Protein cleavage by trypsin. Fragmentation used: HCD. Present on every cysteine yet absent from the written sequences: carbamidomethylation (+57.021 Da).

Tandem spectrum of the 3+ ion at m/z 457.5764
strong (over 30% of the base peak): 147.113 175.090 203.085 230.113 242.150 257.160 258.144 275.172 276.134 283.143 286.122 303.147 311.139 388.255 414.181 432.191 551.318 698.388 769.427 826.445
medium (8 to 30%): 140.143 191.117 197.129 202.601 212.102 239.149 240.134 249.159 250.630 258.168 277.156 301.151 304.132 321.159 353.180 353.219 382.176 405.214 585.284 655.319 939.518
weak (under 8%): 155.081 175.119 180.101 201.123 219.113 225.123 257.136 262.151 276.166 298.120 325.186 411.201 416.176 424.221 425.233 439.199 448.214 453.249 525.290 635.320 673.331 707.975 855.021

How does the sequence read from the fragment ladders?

Given a precursor m/z of 457.5764 and a charge of 3+, the neutral mass equals 1369.707 Da.

y series, read from the C-terminus, beginning at water plus a proton (19.018):
y1 147.113: +128.095 = K
y2 275.172: +128.059 = Q
y3 388.255: +113.083 = L/I
y4 551.318: +163.063 = Y
y5 698.388: +147.070 = F
y6 769.427: +71.039 = A
y7 826.445: +57.018 = G
Subtract the last y ion from the whole peptide (MH+): 544.27 = a gap that this step does not resolve

For the b series, read from the N-terminus and start from a proton (1.007):
b2 203.085: +202.078 = possibly A + M, or D + S, or T + T (order not shown)
b3 304.132: +101.047 = T
b4 432.191: +128.059 = Q
b ion 673.331: +241.140 = possibly L/I + Q (order not shown)

The complement of y 826.445 lies 113.09 from b 432.191: L/I

Result: <gap 202.078>TQLGAFYLQK, incomplete where a mass is shown. L is written for L/I.

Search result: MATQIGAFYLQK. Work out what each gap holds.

MA accounts for the 202.078 gap (calc. 202.078).
Calculated mass 1369.706 Da; observed 1369.707 Da.

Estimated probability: 99%
What each peak is:
y1	147.11
a2	175.09
int(AF-CO)	191.12
b2	203.09
int(TQ-H2O)	212.10
int(AF)	219.11
int(TQ)	230.11
int(QI)	242.15
int(YL-CO)	249.16
y2-H2O	257.16
y2-NH3	258.14
y2	275.17
a3	276.13
y4²⁺	276.17
int(YL)	277.16
int(FY-CO)	283.14
b3-H2O	286.12
int(ATQ)	301.15
b3	304.13
int(FY)	311.14
int(AFY)	382.18
y3	388.26
y7-NH3²⁺	405.21
b4-H2O	414.18
int(FYL)	424.22
b4	432.19
int(GAFY)	439.20
y4	551.32
b7-H2O	655.32
b7	673.33
y5	698.39
y6	769.43
y7	826.45